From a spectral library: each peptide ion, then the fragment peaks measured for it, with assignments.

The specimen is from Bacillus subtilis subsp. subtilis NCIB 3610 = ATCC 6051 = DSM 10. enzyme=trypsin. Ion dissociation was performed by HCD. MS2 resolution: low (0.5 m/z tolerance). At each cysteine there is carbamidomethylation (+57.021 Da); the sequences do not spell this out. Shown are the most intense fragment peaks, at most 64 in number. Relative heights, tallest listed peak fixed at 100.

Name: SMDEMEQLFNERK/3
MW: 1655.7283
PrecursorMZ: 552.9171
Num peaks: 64
201.2 21
217.2 24
219.1 19 b2
229.1 13
233.1 15
237.4 16
240.2 12
245.1 50
258.0 18
261.0 15
262.0 19
268.2 24
284.1 13
286.1 14 y2-17
294.7 17
303.2 19 y2
325.1 22
327.1 18
376.1 17
385.2 22
389.1 13
407.1 12
412.1 11
421.9 26
432.2 11 y3
438.1 14
440.1 43
454.1 29
459.1 19
468.0 16 y7^2
473.2 13
505.2 14
508.2 14
512.9 18
525.2 24
529.2 12 y4-17
535.1 24
536.2 12
544.2 25
546.2 25 y4
565.1 13
577.3 17
598.0 34 y9^2
615.4 21
632.0 14
654.1 15
657.4 17
658.3 12
662.3 17 y10^2
676.3 14 y5-17
687.9 14
693.3 46 y5
694.3 14 y5 iso1
711.2 22
720.0 100 y11^2
721.3 13
746.7 17
797.1 16
806.4 44 y6
827.4 14
920.3 13
934.4 26 y7
935.8 19
1063.5 17 y8
Probability correct: 99%